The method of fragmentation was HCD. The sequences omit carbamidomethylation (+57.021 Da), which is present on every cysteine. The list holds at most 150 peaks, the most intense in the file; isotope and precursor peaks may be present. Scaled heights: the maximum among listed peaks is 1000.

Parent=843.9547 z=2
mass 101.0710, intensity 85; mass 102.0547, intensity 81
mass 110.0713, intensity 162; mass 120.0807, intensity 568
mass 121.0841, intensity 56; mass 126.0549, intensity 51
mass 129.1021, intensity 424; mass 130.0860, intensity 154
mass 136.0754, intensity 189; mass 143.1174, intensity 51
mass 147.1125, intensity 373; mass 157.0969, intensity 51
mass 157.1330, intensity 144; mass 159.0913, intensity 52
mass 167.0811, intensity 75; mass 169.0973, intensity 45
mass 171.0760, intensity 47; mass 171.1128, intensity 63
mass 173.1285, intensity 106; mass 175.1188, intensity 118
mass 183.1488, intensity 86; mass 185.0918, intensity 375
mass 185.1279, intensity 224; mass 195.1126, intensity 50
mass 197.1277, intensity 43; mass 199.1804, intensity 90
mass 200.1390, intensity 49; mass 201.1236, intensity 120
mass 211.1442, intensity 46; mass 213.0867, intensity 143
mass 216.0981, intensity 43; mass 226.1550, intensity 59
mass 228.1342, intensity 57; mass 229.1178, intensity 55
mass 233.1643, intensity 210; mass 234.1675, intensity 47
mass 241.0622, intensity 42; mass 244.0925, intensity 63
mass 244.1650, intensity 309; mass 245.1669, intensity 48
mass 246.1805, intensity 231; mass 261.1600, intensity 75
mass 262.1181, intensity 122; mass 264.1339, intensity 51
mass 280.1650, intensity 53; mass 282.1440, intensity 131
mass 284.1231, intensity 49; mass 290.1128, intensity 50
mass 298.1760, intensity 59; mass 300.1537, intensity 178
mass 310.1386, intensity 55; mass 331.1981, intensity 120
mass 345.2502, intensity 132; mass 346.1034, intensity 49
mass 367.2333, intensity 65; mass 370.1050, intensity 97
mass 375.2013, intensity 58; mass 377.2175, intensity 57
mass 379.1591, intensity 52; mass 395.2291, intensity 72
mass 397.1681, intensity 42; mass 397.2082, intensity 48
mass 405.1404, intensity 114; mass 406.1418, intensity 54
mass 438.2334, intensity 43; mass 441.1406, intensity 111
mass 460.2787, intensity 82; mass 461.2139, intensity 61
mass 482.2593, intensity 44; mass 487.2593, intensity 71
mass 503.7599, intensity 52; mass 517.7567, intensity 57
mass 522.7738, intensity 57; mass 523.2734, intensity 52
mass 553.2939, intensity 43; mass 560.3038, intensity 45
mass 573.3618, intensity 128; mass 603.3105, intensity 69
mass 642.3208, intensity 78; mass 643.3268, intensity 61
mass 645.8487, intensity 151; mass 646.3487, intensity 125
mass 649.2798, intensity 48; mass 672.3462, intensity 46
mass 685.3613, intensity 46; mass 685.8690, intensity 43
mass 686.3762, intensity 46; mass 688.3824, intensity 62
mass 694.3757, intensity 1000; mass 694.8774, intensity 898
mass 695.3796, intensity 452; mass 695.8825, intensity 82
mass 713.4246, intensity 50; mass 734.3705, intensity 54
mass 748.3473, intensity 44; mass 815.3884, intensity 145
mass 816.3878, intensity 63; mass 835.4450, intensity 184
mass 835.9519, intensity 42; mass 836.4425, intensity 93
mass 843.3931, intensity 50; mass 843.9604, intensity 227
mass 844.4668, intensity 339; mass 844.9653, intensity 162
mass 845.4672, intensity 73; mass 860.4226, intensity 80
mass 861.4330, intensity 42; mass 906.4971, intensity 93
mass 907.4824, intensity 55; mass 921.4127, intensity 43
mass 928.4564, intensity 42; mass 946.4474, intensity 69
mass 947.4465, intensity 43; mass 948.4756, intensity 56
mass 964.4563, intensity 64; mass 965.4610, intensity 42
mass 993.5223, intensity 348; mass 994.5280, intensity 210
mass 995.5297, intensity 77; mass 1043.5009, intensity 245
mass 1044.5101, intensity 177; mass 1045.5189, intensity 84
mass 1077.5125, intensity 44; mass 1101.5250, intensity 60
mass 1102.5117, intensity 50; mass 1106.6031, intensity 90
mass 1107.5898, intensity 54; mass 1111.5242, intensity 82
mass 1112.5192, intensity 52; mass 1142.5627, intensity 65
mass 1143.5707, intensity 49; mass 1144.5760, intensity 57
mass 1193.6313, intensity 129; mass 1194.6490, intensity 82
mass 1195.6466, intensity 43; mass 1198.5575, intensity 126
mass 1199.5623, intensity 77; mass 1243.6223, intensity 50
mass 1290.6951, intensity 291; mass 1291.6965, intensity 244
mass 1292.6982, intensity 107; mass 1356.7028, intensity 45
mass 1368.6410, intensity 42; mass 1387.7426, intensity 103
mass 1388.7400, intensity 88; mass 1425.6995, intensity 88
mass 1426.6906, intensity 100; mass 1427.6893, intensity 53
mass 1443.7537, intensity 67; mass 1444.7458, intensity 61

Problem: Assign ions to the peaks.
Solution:
m/z 694.3757: b7
m/z 120.0807: imm. F
m/z 695.3796: b7 13C
m/z 129.1021: y1-H2O
m/z 185.0918: int PS
m/z 147.1125: y1
m/z 993.5223: y9
m/z 1290.6951: y12
m/z 1291.6965: y12 13C
m/z 246.1805: y2
m/z 185.1279: b2
m/z 994.5280: y9 13C
m/z 835.4450: y7
m/z 300.1537: b3
m/z 130.0860: y1-NH3
m/z 645.8487: y12++
m/z 157.1330: a2
m/z 213.0867: int DP
m/z 345.2502: y3
m/z 282.1440: b3-H2O
m/z 1193.6313: y11
m/z 573.3618: y5
m/z 646.3487: y12++ 13C
m/z 201.1236: int SI
m/z 1292.6982: y12 13C2
m/z 173.1285: int SI-CO
m/z 1387.7426: y13
m/z 836.4425: y7 13C
m/z 906.4971: y8
m/z 1106.6031: y10
m/z 1388.7400: y13 13C
m/z 460.2787: y4
m/z 995.5297: y9 13C2
m/z 167.0811: int PS-H2O
m/z 395.2291: int PPSI
m/z 603.3105: int PSISAF
m/z 688.3824: y6
m/z 298.1760: int PSI
m/z 121.0841: imm. F 13C
m/z 229.1178: int DL
m/z 310.1386: int DPP
m/z 280.1650: int PSI-H2O
m/z 157.0969: int PS-CO
m/z 195.1126: int PP
m/z 284.1231: int ADP
m/z 397.2082: b4
m/z 685.3613: y13-H2O++
m/z 686.3762: y13-H2O++ 13C2
m/z 482.2593: int PPSIS
m/z 553.2939: int PPSISA
m/z 685.8690: y13-H2O++ 13C
m/z 397.1681: int DPPS

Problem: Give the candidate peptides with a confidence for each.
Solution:
* IADPPSISAFDLDVVK - 90%